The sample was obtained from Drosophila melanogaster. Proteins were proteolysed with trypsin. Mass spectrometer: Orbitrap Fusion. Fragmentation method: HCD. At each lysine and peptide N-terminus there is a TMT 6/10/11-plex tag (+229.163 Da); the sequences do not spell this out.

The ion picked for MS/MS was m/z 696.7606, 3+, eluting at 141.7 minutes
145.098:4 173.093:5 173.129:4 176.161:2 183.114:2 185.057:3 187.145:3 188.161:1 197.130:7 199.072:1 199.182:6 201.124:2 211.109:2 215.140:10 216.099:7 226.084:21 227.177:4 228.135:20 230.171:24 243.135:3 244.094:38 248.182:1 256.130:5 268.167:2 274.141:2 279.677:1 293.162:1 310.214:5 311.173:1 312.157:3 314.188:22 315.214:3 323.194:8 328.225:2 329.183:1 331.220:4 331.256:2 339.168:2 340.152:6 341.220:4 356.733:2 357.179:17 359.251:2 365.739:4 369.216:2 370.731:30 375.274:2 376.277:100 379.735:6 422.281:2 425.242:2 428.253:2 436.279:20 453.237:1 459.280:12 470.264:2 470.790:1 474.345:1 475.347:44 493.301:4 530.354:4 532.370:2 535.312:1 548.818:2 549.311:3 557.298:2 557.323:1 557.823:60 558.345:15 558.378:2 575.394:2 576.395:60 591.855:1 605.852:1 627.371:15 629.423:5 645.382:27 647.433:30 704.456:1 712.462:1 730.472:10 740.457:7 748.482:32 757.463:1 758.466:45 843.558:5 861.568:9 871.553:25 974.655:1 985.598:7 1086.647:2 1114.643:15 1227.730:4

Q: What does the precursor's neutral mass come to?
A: The neutral mass is 2087.260 Da, from (m/z − 1.00728) × 3.

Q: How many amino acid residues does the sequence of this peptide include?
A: Residues: 15.

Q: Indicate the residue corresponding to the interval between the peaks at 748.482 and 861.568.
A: Here the gap is 113.086, a match for leucine or isoleucine (L/I) with its residue mass of 113.084.

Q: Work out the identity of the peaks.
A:
- 376.28: y1
- 475.35: y2
- 576.40: y3
- 647.43: y4
- 748.48: y5
- 861.57: y6
- 974.66: y7
- 331.22: b1
- 459.28: b2
- 558.35: b3
- 645.38: b4
- 758.47: b5
- 871.55: b6
- 985.60: b7
- 1114.64: b8
- 1227.73: b9
- 359.25: y1-17
- 629.42: y4-18
- 315.21: y4-18^2
- 730.47: y5-18
- 365.74: y5-18^2
- 843.56: y6-18
- 422.28: y6-18^2
- 757.46: y12-17^2
- 627.37: b4-18
- 740.46: b5-18
- 530.35: a3
- 1086.65: a8
- 145.10: internal-TA-28
- 173.09: internal-TA
- 173.13: internal-SL-28
- 183.11: internal-SL-18
- 187.15: internal-LT-28
- 197.13: internal-LT-18
- 199.18: internal-LL-28
- 201.12: internal-SL
- 215.14: internal-LT
- 216.10: internal-NE-28
- 226.08: internal-NE-18
- 227.18: internal-LL
- 228.14: internal-QV
- 243.14: internal-EL
- 244.09: internal-NE
- 256.13: internal-TAT-18
- 274.14: internal-TAT
- 310.21: internal-LLT-18
- 328.23: internal-LLT
- 339.17: internal-LNE-18
- 341.22: internal-LLN
- 357.18: internal-LNE
- 428.25: internal-QVSL
- 470.26: internal-LLNE
- 230.17: cleaved tag

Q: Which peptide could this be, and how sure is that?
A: TQVSLLNELLTATVK (confidence 0.99)

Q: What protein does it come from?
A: Probable elongation factor 1-delta (eEF1delta, Q9VL18), residues 86 to 100.